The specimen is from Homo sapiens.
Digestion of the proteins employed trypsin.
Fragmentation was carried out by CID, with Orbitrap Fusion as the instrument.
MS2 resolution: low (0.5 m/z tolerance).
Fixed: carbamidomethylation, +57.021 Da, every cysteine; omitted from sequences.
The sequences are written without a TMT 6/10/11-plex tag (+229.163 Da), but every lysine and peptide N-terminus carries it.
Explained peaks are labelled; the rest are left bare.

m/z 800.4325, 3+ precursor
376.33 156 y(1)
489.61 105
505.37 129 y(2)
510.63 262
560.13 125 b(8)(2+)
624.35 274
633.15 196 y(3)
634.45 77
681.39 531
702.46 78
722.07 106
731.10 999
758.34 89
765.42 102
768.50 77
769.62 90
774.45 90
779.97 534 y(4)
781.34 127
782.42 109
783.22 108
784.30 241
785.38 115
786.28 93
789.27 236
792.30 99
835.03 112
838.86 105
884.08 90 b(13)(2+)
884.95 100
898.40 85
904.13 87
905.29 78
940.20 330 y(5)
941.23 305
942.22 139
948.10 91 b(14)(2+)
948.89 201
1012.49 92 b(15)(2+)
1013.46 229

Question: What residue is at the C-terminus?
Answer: K, that is, lysine.

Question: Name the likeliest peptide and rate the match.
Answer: VHEPLVDVQNVCFQEK
Est. probability: 99%

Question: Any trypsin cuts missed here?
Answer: Count: 0.